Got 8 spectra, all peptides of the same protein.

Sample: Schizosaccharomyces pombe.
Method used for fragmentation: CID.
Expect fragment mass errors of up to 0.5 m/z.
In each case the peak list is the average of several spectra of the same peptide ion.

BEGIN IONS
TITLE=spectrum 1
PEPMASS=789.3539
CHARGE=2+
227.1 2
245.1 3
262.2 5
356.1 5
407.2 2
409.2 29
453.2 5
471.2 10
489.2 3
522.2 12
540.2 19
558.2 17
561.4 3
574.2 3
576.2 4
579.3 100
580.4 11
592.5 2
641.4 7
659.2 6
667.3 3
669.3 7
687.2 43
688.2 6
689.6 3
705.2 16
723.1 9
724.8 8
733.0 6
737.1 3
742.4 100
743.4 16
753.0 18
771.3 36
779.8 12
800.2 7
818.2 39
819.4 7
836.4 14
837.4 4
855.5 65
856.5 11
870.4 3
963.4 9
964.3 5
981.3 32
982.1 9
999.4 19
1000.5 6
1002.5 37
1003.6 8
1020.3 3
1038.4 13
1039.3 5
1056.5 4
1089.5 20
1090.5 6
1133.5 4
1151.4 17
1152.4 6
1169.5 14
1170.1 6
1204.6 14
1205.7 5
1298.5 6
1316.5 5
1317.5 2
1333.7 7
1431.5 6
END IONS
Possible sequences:
1. EDEDSFLYGLFDK	near certain, 99%
Ion assignments: [(579.3, "y5"), (742.4, "y6"), (855.5, "y7"), (1002.5, "y8"), (981.3, "b8-H2O"), (409.2, "y3"), (1089.5, "y9"), (999.4, "b8"), (1151.4, "b10-H2O"), (558.2, "b5-H2O"), (705.2, "b6-H2O"), (743.4, "y6+i"), (836.4, "b7"), (1169.5, "b10"), (1204.6, "y10"), (1038.4, "b9-H2O"), (522.2, "y4"), (856.5, "y7+i"), (580.4, "y5+i"), (471.2, "b4-H2O"), (723.1, "b6"), (724.8, "y12^2"), (1003.6, "y8+i"), (1333.7, "y11"), (1000.5, "b8+i"), (1090.5, "y9+i"), (1431.5, "b12"), (1298.5, "b11-H2O"), (1152.4, "b10-H2O+i"), (1316.5, "b11"), (1205.7, "y10+i"), (262.2, "y2"), (356.1, "b3-H2O"), (1039.3, "b9-H2O+i"), (576.2, "b5"), (1056.5, "b9"), (667.3, "y11^2"), (561.4, "y5-H2O"), (489.2, "b4"), (1317.5, "b11+i"), (227.1, "b2-H2O")]

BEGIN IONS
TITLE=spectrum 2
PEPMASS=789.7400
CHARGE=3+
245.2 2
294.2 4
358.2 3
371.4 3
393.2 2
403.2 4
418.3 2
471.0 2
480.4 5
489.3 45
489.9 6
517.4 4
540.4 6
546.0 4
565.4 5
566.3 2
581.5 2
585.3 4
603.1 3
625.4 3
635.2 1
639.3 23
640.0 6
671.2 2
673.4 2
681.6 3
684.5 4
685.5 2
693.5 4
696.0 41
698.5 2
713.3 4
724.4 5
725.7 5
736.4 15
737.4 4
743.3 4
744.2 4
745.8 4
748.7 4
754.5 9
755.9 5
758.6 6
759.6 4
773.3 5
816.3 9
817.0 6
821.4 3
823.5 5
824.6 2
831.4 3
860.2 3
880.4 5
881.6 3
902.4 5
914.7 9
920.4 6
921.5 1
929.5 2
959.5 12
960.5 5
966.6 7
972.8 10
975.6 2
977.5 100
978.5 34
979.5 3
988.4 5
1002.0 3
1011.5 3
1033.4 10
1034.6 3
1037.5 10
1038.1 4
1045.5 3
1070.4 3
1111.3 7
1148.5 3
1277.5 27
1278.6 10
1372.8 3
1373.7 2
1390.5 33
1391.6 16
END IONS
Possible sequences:
1. FAQAFQQVLDELPGSPVFVM[Oxidation]K	near certain, 99%
Ion assignments: [(977.5, "y9"), (489.3, "y9^2"), (696.0, "b12^2"), (978.5, "y9+i"), (1390.5, "b12"), (1277.5, "b11"), (639.3, "y5"), (1391.6, "b12+i"), (736.4, "y6"), (959.5, "y9-H2O"), (1037.5, "b19^2"), (1278.6, "b11+i"), (1033.4, "b9"), (816.3, "b15^2"), (914.7, "b17^2"), (540.4, "y4"), (920.4, "b8"), (880.4, "y8"), (823.5, "y7"), (724.4, "y13^2"), (565.4, "b5"), (546.0, "y10^2"), (737.4, "y6+i"), (294.2, "y2"), (821.4, "b7"), (881.6, "y8+i"), (1034.6, "b9+i"), (1148.5, "b10"), (975.6, "y17^2"), (824.6, "y7+i"), (393.2, "y3"), (566.3, "b5+i"), (921.5, "b8+i")]

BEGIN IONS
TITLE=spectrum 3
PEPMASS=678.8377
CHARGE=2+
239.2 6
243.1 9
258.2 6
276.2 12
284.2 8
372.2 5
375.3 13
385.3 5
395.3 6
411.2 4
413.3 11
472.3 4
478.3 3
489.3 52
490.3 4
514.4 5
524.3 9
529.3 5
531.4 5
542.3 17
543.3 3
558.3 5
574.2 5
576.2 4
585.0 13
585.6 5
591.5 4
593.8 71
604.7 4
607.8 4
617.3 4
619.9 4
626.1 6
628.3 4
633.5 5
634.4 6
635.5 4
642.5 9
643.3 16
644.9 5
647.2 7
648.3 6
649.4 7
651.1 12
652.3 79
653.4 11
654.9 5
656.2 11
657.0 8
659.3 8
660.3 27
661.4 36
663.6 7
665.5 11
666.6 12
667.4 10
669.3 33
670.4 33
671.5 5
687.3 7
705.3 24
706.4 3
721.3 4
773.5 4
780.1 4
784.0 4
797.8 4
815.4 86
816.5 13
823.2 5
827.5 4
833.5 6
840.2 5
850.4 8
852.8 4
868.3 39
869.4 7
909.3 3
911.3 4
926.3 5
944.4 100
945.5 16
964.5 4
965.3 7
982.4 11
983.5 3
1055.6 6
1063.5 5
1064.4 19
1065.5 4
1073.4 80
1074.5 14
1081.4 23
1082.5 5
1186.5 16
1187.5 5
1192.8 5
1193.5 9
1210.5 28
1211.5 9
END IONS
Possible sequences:
1. GLLEEYYNVEK	near certain, 99%
Ion assignments: [(944.4, "y7"), (815.4, "y6"), (1073.4, "y8"), (652.3, "y5"), (593.8, "y9^2"), (489.3, "y4"), (868.3, "b7"), (1210.5, "b10"), (705.3, "b6"), (1081.4, "b9"), (1064.4, "b9-NH3"), (542.3, "b5"), (945.5, "y7+i"), (1186.5, "y9"), (1074.5, "y8+i"), (816.5, "y6+i"), (375.3, "y3"), (276.2, "y2"), (413.3, "b4"), (653.4, "y5+i"), (982.4, "b8"), (1193.5, "b10-NH3"), (524.3, "b5-H2O"), (1211.5, "b10+i"), (850.4, "b7-H2O"), (284.2, "b3"), (965.3, "b8-NH3"), (687.3, "b6-H2O"), (869.4, "b7+i"), (258.2, "y2-H2O"), (385.3, "a4"), (1187.5, "y9+i"), (926.3, "y7-H2O"), (1082.5, "b9+i"), (1063.5, "b9-H2O"), (1065.5, "b9-NH3+i"), (472.3, "y4-NH3"), (490.3, "y4+i"), (964.5, "b8-H2O"), (706.4, "b6+i"), (983.5, "b8+i"), (543.3, "b5+i")]

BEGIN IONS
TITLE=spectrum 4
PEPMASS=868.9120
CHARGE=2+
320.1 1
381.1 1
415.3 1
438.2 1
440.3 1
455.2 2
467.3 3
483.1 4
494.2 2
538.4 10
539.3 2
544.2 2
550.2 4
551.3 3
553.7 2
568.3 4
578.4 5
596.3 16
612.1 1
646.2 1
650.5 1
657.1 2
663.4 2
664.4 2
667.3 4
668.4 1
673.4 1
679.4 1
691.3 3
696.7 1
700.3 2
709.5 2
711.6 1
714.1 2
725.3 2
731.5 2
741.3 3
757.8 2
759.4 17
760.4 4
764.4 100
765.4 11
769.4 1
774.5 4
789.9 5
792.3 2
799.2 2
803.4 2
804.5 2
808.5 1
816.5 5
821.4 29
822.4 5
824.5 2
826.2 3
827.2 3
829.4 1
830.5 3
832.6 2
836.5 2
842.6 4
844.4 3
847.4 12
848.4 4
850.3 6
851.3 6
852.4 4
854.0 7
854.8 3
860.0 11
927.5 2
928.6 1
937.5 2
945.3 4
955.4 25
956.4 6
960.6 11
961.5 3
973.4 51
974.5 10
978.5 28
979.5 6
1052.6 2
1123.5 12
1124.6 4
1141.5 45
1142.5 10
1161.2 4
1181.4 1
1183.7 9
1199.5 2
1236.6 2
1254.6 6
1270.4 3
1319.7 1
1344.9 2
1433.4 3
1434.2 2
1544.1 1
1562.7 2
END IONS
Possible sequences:
1. GFDYIYLTPEAYER	near certain, 99%
Ion assignments: [(764.4, "y6"), (973.4, "b8"), (1141.5, "y9"), (978.5, "y8"), (955.4, "b8-H2O"), (759.4, "b6"), (596.3, "b5"), (1123.5, "y9-H2O"), (847.4, "y7-H2O"), (765.4, "y6+i"), (860.0, "precursor-H2O^2"), (960.6, "y8-H2O"), (538.4, "y4"), (1142.5, "y9+i"), (974.5, "b8+i"), (956.4, "b8-H2O+i"), (1254.6, "y10"), (979.5, "y8+i"), (578.4, "b5-H2O"), (760.4, "b6+i"), (568.3, "a5"), (667.3, "y5"), (483.1, "b4"), (741.3, "b6-H2O"), (467.3, "y3"), (844.4, "a7"), (539.3, "y4+i"), (455.2, "a4"), (731.5, "a6"), (709.5, "y11^2"), (1562.7, "b13"), (668.4, "y5+i")]

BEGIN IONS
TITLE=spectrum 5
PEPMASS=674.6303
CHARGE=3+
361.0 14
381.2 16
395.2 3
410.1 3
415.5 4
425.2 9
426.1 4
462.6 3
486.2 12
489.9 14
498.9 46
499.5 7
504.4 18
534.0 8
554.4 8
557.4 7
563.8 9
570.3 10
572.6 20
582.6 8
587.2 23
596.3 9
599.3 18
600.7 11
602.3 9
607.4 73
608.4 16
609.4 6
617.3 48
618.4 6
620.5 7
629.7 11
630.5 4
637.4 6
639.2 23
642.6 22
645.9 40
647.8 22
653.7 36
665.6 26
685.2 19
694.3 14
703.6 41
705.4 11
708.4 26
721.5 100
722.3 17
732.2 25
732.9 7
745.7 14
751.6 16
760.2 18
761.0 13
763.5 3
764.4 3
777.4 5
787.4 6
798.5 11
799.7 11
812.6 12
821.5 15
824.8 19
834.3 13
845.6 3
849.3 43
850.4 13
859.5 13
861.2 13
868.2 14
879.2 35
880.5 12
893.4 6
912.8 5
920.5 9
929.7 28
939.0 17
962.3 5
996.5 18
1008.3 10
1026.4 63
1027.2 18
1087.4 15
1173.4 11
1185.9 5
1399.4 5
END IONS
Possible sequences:
1. DGDSEIDFFFQNPESFK	near certain, 99%
Ion assignments: [(721.5, "y6"), (607.4, "y5"), (1026.4, "b9"), (617.3, "b6"), (498.9, "y8^2"), (849.3, "y7"), (703.6, "y11^2"), (645.9, "y10^2"), (879.2, "b8"), (708.4, "b12^2"), (732.2, "b7"), (587.2, "b10^2"), (572.6, "y9^2"), (824.8, "y13^2"), (996.5, "y8"), (599.3, "b6-H2O"), (760.2, "y12^2"), (381.2, "y3"), (608.4, "y5+i"), (821.5, "b14^2"), (868.2, "y14^2"), (850.4, "y7+i"), (812.6, "b14-H2O^2"), (486.2, "b5-H2O"), (1173.4, "b10"), (425.2, "y7^2"), (618.4, "b6+i")]

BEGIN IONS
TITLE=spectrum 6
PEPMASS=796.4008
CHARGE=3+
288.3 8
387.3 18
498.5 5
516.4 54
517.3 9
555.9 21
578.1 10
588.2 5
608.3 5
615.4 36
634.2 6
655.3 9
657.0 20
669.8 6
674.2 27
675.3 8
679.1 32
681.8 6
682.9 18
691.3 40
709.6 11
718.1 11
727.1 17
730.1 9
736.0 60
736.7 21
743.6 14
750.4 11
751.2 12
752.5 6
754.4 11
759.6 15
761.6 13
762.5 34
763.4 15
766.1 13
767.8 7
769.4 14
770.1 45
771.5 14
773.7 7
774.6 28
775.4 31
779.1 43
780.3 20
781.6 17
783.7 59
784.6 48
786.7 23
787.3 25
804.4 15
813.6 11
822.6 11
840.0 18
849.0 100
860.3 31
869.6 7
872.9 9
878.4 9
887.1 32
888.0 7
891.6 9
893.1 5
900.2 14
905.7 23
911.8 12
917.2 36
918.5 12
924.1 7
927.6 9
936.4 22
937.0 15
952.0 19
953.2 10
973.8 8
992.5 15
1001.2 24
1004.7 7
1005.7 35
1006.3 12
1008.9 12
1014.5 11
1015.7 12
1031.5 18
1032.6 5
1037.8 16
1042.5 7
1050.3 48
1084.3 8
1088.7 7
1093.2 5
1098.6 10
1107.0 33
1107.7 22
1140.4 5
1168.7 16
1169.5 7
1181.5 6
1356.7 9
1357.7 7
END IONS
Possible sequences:
1. GYDNQIILNSTYNEFVEVLR	near certain, 99%
Ion assignments: [(849.0, "y14^2"), (736.0, "y12^2"), (516.4, "y4"), (1050.3, "b18^2"), (691.3, "b6"), (615.4, "y5"), (1005.7, "y8"), (762.5, "y6"), (1107.0, "b19^2"), (887.1, "b15^2"), (679.1, "y11^2"), (1001.2, "b17^2"), (905.7, "y15^2"), (936.4, "b16^2"), (1031.5, "b9"), (682.9, "b12-H2O^2"), (387.3, "y3"), (1168.7, "y9"), (804.4, "b7"), (763.4, "y6+i"), (1014.5, "b9-NH3"), (813.6, "b14^2"), (891.6, "y7"), (517.3, "y4+i"), (1356.7, "y11"), (927.6, "b16-H2O^2"), (1084.3, "y18^2"), (288.3, "y2"), (1169.5, "y9+i"), (1357.7, "y11+i"), (1032.6, "b9+i")]

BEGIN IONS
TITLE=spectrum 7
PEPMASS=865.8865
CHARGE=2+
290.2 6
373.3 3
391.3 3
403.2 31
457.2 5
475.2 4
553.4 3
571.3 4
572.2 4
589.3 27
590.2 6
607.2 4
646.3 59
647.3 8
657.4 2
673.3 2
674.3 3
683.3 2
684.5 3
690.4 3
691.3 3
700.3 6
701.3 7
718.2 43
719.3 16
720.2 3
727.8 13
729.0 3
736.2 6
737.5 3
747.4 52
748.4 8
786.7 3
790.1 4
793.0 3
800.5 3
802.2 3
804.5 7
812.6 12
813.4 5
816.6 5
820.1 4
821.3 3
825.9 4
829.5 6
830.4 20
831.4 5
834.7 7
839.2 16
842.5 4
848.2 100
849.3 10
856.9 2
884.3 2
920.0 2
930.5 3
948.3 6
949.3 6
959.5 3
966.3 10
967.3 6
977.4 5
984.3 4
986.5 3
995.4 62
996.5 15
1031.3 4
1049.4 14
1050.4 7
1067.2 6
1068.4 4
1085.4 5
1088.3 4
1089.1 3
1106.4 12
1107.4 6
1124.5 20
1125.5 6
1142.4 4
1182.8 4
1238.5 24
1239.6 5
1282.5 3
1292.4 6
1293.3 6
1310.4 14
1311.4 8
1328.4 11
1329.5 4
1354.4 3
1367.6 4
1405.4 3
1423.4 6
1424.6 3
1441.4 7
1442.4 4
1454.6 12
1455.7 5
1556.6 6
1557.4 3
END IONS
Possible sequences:
1. EFSENEFTTGWLDR	near certain, 99%
Ion assignments: [(848.2, "y7"), (995.4, "y8"), (646.3, "y5"), (747.4, "y6"), (718.2, "b6-H2O"), (403.2, "y3"), (589.3, "y4"), (1238.5, "y10"), (1124.5, "y9"), (830.4, "y7-H2O"), (996.5, "y8+i"), (1310.4, "b11-H2O"), (727.8, "y12^2"), (1454.6, "y12"), (1106.4, "y9-H2O"), (1328.4, "b11"), (849.3, "y7+i"), (966.3, "b8-H2O"), (1311.4, "b11-H2O+i"), (647.3, "y5+i"), (748.4, "y6+i"), (290.2, "y2"), (1556.6, "b13"), (736.2, "b6"), (1085.4, "b9"), (1455.7, "y12+i"), (977.4, "y8-H2O"), (1239.6, "y10+i"), (984.3, "b8"), (572.2, "y4-NH3"), (1329.5, "b11+i"), (1142.4, "b10"), (607.2, "b5"), (571.3, "y4-H2O"), (1367.6, "y11"), (475.2, "b4-H2O"), (1557.4, "b13+i")]

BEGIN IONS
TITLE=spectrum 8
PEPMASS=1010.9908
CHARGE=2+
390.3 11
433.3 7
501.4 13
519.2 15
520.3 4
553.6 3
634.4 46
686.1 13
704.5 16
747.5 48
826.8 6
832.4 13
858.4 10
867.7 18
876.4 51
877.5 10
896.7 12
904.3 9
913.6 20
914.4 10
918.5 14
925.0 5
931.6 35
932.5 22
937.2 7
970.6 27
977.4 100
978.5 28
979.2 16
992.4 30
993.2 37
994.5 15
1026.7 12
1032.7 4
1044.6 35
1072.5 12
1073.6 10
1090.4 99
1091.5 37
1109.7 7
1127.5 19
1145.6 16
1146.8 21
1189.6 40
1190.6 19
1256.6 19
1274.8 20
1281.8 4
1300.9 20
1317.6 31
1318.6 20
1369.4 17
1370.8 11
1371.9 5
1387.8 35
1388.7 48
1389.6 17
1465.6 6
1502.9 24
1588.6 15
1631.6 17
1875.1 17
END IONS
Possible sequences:
1. GM[Oxidation]IDSLAQVLTELDENEK	near certain, 99%
Ion assignments: [(977.4, "y8"), (1090.4, "y9"), (876.4, "y7"), (1388.7, "y12"), (747.5, "y6"), (634.4, "y5"), (1189.6, "y10"), (1091.5, "y9+i"), (931.6, "b9"), (1044.6, "b10"), (1387.8, "b13"), (1317.6, "y11"), (978.5, "y8+i"), (1502.9, "b14"), (932.5, "b9+i"), (1274.8, "b12"), (1318.6, "y11+i"), (913.6, "b9-H2O"), (1127.5, "b11-H2O"), (1190.6, "y10+i"), (1256.6, "b12-H2O"), (1631.6, "b15"), (1389.6, "y12+i"), (1875.1, "b17"), (1145.6, "b11"), (704.5, "b7"), (519.2, "y4"), (832.4, "b8"), (501.4, "y4-H2O"), (686.1, "y12-H2O^2 or b7-H2O"), (1072.5, "y9-H2O"), (1026.7, "b10-H2O"), (390.3, "y3"), (1370.8, "b13-NH3 or y12-H2O"), (858.4, "y7-H2O"), (877.5, "y7+i"), (914.4, "b9-H2O+i"), (1073.6, "y9-H2O+i"), (433.3, "b4")]

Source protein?
Acetyl-CoA carboxylase (cut6, P78820).